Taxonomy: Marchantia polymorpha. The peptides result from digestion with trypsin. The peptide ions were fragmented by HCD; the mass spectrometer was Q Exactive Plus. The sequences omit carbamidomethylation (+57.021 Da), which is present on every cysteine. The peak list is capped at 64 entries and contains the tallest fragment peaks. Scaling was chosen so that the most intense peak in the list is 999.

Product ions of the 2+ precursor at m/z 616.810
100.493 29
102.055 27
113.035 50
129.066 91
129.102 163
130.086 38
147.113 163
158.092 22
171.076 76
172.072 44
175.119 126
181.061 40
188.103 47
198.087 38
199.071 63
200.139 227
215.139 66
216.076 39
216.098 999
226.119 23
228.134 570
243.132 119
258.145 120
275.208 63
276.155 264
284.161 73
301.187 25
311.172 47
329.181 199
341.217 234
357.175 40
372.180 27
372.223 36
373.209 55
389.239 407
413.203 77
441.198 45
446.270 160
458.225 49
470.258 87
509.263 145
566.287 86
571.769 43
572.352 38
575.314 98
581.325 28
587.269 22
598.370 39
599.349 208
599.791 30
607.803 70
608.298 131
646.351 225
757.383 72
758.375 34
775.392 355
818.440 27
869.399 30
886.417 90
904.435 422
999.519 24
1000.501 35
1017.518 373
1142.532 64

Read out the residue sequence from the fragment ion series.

With m/z 616.810 and charge 2+, the precursor has a neutral mass of 1231.605 Da.

The y series goes from the C-terminus, and its starting value is water plus a proton (19.018):
y1 147.113: +128.095 = K
y2 275.208: +128.095 = K
y4 446.270: +171.062 = a mass that would fit G + N
y5 575.314: +129.044 = E
y6 646.351: +71.037 = A
y7 775.392: +129.041 = E
y8 904.435: +129.043 = E
y9 1017.518: +113.083 = L/I
Last y -> MH+ (whole peptide): 215.09 = a mass that would fit N + T, or Q + S

b ions read from the N-terminal end; the starting point is a proton (1.007):
b2 216.098: +215.091 = a mass that would fit N + T, or Q + S
b3 329.181: +113.083 = L/I
b4 458.225: +129.044 = E
b5 587.269: +129.044 = E

Sequence with mass gaps: {215.091}LEEAE{171.062}KK. L = Leu or Ile.

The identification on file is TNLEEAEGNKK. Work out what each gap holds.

Gap 215.091 -> TN (215.091)
Gap 171.062 -> GN (171.064)
Peptide mass: 1231.604 Da (calculated).

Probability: 99%
Identified fragments: b2 (216.10), int. NL (228.13), y8 (904.44), y9 (1017.52), y7 (775.39), int. NL-CO (200.14), y6 (646.35), b3 (329.18), y1-H2O (129.10), y1 (147.11), y4 (446.27), y9++ (509.26), parent-NH3++ (608.30), int. LE (243.13), y5 (575.31), y8-H2O (886.42), y10++ (566.29), y7-H2O (757.38), parent-H2O++ (607.80), int. LE-CO (215.14), b2-NH3 (199.07), y2 (275.21), b4 (458.23), a2 (188.10), b3-H2O (311.17), b4-NH3 (441.20), int. GN (172.07), int. NLE (357.18), y1-NH3 (130.09), b2-H2O (198.09), y3-NH3 (372.22), y9-NH3 (1000.50), imm E (102.06), a3 (301.19), b5 (587.27)